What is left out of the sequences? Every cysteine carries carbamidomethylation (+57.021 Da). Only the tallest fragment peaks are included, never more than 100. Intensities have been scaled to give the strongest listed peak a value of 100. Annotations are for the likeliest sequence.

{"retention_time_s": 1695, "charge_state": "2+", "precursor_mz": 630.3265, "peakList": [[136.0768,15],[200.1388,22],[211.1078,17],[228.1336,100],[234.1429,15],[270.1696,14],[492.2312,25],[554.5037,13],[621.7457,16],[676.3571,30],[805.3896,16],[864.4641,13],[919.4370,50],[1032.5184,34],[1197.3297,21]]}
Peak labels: 234.1429: y2 | 492.2312: y4 | 676.3571: y6 | 805.3896: y7 | 919.4370: y8 | 1032.5184: y9 | 228.1336: b2 | 211.1078: b2-NH3 | 200.1388: a2
Assignment: ININEAIEESK [0.99]
Chemical formula: C53H90N14O21
Precursor mass error: -1.6 ppm
Order not shown by the fragments: I1-N2, A6-I7, S10-K11

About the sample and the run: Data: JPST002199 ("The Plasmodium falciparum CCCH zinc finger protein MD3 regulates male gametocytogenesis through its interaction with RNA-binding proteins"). BioID proximity labelling in gametocytes, streptavidin enrichment of biotinylated proteins, then LC-MS/MS proteomics. Experimental condition: organism: Plasmodium falciparum. The digest was prepared with trypsin. Ion dissociation was performed by HCD.